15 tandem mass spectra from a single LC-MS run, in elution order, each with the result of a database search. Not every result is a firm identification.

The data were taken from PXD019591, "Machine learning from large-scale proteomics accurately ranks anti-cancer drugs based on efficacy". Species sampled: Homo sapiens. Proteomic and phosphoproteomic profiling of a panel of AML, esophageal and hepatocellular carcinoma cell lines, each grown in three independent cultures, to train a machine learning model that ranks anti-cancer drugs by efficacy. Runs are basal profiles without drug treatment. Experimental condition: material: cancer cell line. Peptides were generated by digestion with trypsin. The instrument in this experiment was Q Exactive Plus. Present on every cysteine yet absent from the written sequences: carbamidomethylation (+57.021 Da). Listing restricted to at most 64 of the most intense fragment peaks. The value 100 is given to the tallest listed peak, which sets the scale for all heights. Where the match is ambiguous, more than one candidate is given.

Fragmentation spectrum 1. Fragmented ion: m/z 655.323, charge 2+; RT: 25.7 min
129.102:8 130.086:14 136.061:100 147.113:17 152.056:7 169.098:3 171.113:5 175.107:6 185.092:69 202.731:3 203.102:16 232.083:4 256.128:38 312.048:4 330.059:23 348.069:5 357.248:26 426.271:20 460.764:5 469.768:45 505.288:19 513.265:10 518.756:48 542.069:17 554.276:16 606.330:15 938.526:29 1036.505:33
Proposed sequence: TTAPTEGKS[Phospho]PLK 85%
Backbone bonds with an ion: 4 of 11; Order not fixed by the main ion series: P4-S9, P10-L11
Fragment matches: y1-H2O = 129.10 | y1-NH3 = 130.09 | y1 = 147.11 | int. AP = 169.10 | a2 = 175.11 | b2-H2O = 185.09 | b2 = 203.10 | b3-H2O = 256.13 | y3 = 357.25 | y4-H3PO4 = 426.27 | y9-H3PO4^2 = 469.77 | y10-H3PO4^2 = 505.29 | int. PTEGK = 513.27 | y9^2 = 518.76 | y10^2 = 554.28 | precursor-H3PO4^2 = 606.33 | y9-H3PO4 = 938.53 | y9 = 1036.51

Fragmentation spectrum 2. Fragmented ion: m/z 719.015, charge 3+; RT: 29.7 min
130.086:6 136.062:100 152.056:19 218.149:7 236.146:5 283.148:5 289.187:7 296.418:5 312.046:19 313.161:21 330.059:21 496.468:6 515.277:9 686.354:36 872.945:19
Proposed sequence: AATS[Phospho]HFNIRVMECRLAAK 40%; AAT[Phospho]SHFNIRVMECRLAAK 20%
The doubt is over which residue is modified.
Fragment matches (best match): y1-NH3 = 130.09 | y2 = 218.15 | y3 = 289.19 | precursor-H3PO4^3 = 686.35 | y14^2 = 872.95

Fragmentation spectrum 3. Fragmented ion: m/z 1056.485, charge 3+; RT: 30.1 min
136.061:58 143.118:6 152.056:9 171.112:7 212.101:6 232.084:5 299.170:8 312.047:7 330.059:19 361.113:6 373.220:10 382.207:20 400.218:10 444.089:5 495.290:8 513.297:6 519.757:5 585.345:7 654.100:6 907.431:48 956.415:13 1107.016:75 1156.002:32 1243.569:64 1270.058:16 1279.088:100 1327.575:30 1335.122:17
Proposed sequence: AVQTLAGSQPTSDKPSQRPSESTNCS[Phospho]PTR 45%; AVQTLAGSQPTSDKPSQRPSES[Phospho]TNCSPTR 15%; AVQTLAGSQPTSDKPSQRPS[Phospho]ESTNCSPTR 10%; AVQTLAGSQPTSDKPSQRPSEST[Phospho]NCSPTR 10%
The doubt is over which residue is modified.
Fragment matches (best match): a2 = 143.12 | b2 = 171.11 | b3 = 299.17 | y3 = 373.22 | b4-H2O = 382.21 | b4 = 400.22 | b5-H2O = 495.29 | b5 = 513.30 | y16-H3PO4^2 = 907.43 | y16^2 = 956.42 | y23-H3PO4^2 = 1243.57 | y24-H3PO4^2 = 1279.09

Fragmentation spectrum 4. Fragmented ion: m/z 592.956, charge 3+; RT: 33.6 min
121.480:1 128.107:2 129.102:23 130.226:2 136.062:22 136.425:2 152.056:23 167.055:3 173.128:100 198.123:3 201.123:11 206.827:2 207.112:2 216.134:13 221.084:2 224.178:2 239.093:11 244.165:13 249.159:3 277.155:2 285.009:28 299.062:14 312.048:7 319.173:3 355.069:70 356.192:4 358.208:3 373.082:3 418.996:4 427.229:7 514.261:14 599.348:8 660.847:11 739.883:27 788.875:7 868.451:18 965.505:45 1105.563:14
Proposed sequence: SISASKAS[Phospho]PPGDLQNPK 95%
Backbone bonds with an ion: 6 of 16; Order not fixed by the main ion series: S1-I2, S3-S8, P10-D12, L13-Q14, P16-K17
Fragment matches: y1-H2O = 129.10 | a2 = 173.13 | int. SK-H2O = 198.12 | b2 = 201.12 | int. SK = 216.13 | y2 = 244.17 | int. LQN = 356.19 | y3 = 358.21 | y5 = 599.35 | y13-H3PO4^2 = 660.85 | y15-H3PO4^2 = 739.88 | y15^2 = 788.88 | y8 = 868.45 | y9 = 965.51 | y11-H3PO4 = 1105.56

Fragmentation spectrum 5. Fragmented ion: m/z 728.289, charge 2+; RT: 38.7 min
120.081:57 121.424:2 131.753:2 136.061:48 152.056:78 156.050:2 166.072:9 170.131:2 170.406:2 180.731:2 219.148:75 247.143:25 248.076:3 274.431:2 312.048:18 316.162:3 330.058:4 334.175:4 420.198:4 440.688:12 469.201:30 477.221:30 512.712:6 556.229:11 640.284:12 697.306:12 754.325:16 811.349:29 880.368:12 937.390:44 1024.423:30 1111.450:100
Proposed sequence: FVSSGS[Phospho]GGGYGGGMR 99%
Backbone bonds with an ion: 8 of 14; Order not fixed by the main ion series: F1-V2, S4-S6, G12-R15
Fragment matches: immonium F = 120.08 | a2 = 219.15 | b2 = 247.14 | b3-H2O = 316.16 | b3 = 334.18 | y4 = 420.20 | y10-H3PO4^2 = 440.69 | y11-H3PO4^2 = 469.20 | y5 = 477.22 | y12-H3PO4^2 = 512.71 | y13-H3PO4^2 = 556.23 | y6 = 640.28 | y7 = 697.31 | y8 = 754.33 | y9 = 811.35 | y10-H3PO4 = 880.37 | y11-H3PO4 = 937.39 | y12-H3PO4 = 1024.42 | y13-H3PO4 = 1111.45

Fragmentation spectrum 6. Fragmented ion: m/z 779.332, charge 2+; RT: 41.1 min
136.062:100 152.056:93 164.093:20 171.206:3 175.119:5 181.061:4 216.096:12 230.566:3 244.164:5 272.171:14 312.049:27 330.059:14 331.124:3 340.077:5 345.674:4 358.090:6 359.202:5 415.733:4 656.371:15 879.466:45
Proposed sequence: SQDSYPGS[Phospho]PSLSPR 95%
Backbone bonds with an ion: 6 of 13; Order not fixed by the main ion series: S1-Q2, S4-S8, P9-L11
Fragment matches: y1 = 175.12 | b2 = 216.10 | y2 = 272.17 | b3 = 331.12 | y3 = 359.20 | y6 = 656.37 | y9-H3PO4 = 879.47

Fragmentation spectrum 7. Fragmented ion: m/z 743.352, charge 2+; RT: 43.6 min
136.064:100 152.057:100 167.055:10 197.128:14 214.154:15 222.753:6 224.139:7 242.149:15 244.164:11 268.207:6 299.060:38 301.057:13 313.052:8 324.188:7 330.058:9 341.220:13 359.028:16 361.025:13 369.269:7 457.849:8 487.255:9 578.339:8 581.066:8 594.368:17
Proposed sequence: QLVYVEQAGSS[Phospho]PK 60%; QLVYVEQAGS[Phospho]SPK 25%
The doubt is over which residue is modified.
Fragment matches (best match): a2 = 214.15 | b2-H2O = 224.14 | b2 = 242.15 | y2 = 244.16 | b3-NH3 = 324.19 | b3 = 341.22 | b4-NH3 = 487.26

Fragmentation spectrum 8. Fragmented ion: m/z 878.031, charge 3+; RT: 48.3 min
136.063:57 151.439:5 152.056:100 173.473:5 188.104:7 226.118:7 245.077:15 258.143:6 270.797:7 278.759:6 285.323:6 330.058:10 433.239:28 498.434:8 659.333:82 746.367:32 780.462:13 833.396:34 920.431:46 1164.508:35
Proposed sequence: GLNTS[Phospho]QESDDDILDESSSPEGTQK 35%; GLNTSQES[Phospho]DDDILDESSSPEGTQK 30%; GLNT[Phospho]SQESDDDILDESSSPEGTQK 20%
The doubt is over which residue is modified.
Fragment matches (best match): int. DE = 245.08 | y2-NH3 = 258.14 | y4 = 433.24 | y6 = 659.33 | y7 = 746.37 | y8 = 833.40 | y9 = 920.43 | y11 = 1164.51

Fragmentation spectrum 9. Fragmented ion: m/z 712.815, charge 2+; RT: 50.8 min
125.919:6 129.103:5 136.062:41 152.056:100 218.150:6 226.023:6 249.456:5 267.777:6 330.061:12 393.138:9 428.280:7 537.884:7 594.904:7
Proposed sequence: S[Phospho]PSDLHIS[Phospho]PLAK 45%; S[Phospho]PS[Phospho]DLHISPLAK 10%; SPS[Phospho]DLHIS[Phospho]PLAK 5%
The doubt is over which residue is modified.
Fragment matches (best match): y1-H2O = 129.10 | y2 = 218.15 | y4 = 428.28

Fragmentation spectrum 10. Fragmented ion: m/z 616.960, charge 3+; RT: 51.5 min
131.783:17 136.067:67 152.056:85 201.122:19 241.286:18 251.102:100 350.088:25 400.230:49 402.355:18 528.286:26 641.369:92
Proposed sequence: DYASHLS[Phospho]PGSIIQPQR 40%; DYAS[Phospho]HLSPGSIIQPQR 10%; DY[Phospho]ASHLSPGSIIQPQR 5%
The doubt is over which residue is modified.
Fragment matches (best match): int. SI = 201.12 | a2 = 251.10 | y3 = 400.23 | y4 = 528.29 | y5 = 641.37

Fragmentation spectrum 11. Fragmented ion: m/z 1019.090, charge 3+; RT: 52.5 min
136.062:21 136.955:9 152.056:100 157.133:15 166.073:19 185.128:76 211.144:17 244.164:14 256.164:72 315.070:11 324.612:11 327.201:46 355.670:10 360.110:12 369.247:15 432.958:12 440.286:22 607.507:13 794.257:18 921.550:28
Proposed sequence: unassigned

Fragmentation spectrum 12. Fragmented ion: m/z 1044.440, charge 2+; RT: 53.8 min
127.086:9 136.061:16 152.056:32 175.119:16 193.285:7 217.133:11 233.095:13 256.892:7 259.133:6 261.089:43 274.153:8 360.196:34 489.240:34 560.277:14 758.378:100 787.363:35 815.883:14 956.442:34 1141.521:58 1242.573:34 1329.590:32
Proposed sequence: MEVGPFSTGQES[Phospho]PTAENAR 99%
Backbone bonds with an ion: 6 of 18; Order not fixed by the main ion series: M1-E2, V3-S12, P13-T14, N17-A18
Fragment matches: y1 = 175.12 | a2 = 233.10 | b2 = 261.09 | y3 = 360.20 | y4 = 489.24 | y5 = 560.28 | y7 = 758.38 | y15-H3PO4^2 = 787.36 | y9-H3PO4 = 956.44 | y11-H3PO4 = 1141.52 | y12-H3PO4 = 1242.57

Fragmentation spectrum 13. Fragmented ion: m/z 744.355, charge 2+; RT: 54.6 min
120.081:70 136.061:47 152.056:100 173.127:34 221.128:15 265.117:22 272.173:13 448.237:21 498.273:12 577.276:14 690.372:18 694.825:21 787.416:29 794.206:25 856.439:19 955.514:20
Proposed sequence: VTFSVS[Phospho]PIEATEK 98%
Backbone bonds with an ion: 5 of 12; Order not fixed by the main ion series: T2-S6, A10-K13
Fragment matches: immonium F = 120.08 | a2 = 173.13 | y4 = 448.24 | y5 = 577.28 | y6 = 690.37 | y12^2 = 694.83 | y7 = 787.42 | y8-H3PO4 = 856.44 | y9-H3PO4 = 955.51

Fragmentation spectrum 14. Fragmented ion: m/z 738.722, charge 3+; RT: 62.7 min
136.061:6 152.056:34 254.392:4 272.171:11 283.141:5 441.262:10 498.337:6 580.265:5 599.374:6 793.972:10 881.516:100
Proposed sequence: LGAQT[Phospho]PVGVSTLEPGQTLLPR 35%; LGAQTPVGVS[Phospho]TLEPGQTLLPR 15%; LGAQTPVGVST[Phospho]LEPGQTLLPR 10%
The doubt is over which residue is modified.
Fragment matches (best match): y2 = 272.17 | int. PGQ = 283.14 | y8^2 = 441.26 | y4 = 498.34 | y8 = 881.52

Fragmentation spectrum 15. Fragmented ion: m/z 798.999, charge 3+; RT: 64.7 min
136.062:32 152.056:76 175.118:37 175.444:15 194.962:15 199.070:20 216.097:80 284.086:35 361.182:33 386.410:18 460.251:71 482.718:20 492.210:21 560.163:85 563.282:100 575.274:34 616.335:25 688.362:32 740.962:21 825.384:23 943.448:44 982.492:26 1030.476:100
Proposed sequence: SQSSSLLDM[Oxidation]GNMSAS[Phospho]DLDVADR 90%
Backbone bonds with an ion: 6 of 21; Order not fixed by the main ion series: S1-Q2, S3-D16, A20-D21
Fragment matches: y1 = 175.12 | b2-NH3 = 199.07 | b2 = 216.10 | y3 = 361.18 | y4 = 460.25 | y5 = 575.27 | y6 = 688.36 | y9-H3PO4 = 943.45 | y10-H3PO4 = 1030.48